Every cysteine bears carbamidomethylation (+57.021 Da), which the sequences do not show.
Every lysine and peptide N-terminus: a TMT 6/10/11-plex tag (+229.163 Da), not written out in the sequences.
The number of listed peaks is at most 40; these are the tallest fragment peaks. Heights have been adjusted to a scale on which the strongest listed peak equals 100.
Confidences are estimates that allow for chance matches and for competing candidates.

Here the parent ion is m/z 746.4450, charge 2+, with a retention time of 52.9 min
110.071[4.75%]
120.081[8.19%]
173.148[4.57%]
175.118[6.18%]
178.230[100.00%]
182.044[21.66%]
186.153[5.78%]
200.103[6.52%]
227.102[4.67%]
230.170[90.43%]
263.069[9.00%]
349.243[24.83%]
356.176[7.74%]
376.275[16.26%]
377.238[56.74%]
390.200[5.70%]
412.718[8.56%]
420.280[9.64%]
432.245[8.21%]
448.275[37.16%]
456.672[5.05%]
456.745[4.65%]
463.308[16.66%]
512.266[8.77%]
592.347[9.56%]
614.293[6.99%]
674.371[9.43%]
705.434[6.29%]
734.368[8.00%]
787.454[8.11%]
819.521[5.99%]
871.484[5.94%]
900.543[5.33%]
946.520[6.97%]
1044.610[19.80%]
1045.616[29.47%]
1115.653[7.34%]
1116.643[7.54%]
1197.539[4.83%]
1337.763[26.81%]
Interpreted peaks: {"y1": 376.275, "y2": 463.308, "y3": 592.347, "y4": 705.434, "y7": 1044.610, "y8": 1115.653, "b1": 377.238, "b2": 448.275, "b4": 674.371, "b5": 787.454, "b6": 900.543, "a1": 349.243, "a2": 420.280, "immonium F": 120.081, "tag ion": 230.170}
Peptide candidates:
1) FAPELLESK (confident, 99%)
PTMs: only the fixed ones; Species: Rattus norvegicus; Neutral mass: 1490.875 Da

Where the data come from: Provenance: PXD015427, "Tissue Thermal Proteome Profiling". Organism(s): Rattus norvegicus. Thermal proteome profiling is applied to tissues from animals dosed with the histone deacetylase inhibitor panobinostat, and to whole blood, to map proteome-wide thermal stability and organ-specific target and off-target engagement. Samples heated across a temperature range are multiplexed with TMT10 labels, so each run holds several temperature points. enzyme=trypsin. How were the spectra acquired? On Q Exactive, using HCD.